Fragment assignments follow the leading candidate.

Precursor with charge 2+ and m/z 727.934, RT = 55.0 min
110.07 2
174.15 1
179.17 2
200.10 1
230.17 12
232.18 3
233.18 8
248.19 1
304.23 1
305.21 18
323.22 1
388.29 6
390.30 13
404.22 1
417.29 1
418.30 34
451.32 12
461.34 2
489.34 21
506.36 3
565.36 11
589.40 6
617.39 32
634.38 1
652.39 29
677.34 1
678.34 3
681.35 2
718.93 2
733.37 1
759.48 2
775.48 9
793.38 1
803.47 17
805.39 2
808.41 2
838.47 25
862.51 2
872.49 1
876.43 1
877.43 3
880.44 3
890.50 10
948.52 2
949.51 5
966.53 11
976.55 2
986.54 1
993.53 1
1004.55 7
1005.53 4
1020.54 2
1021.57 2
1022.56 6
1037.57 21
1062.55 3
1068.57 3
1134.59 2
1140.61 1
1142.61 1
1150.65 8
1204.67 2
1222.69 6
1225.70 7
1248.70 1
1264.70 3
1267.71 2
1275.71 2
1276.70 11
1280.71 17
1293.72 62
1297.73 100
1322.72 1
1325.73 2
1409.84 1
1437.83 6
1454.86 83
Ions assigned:
1454.86 parent
418.30 b1
617.39 b3
652.39 y3
838.47 y4
489.34 b2
1037.57 y6
305.21 intact tag
803.47 b4
390.30 a1
451.32 y1
565.36 y2
966.53 y5
890.50 b5
775.48 a4
1004.55 b6
589.40 a3
949.51 y5-NH3
948.52 y5-H2O
718.93 parent-H2O²⁺
461.34 a2
862.51 a5
1020.54 y6-NH3
976.55 a6
634.38 y3-H2O
986.54 b6-H2O
872.49 b5-H2O
Proposed sequence: [TMTpro]-LAQWSNK[TMTpro]
Estimated probability: 0.99
Modified residues: a TMTpro tag on the N-terminus and a TMTpro tag on K7; Molecular formula: C54[13C]14H109N13[15N]4O17; Monoisotopic mass: 1453.8538 Da; Bonds covered: 6 of 6; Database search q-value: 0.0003; Neutral mass: 1453.853 Da

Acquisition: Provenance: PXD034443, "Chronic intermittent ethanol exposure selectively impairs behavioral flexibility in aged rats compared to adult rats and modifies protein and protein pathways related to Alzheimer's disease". The biological source of the sample is Rattus norvegicus. Sample conditions: material: hippocampus; time: aged (70 weeks old at start); tmt mix: ethanol gavage and water gavage rats; fraction: 18. The peptides come from proteins digested with trypsin. The data come from Q Exactive HF.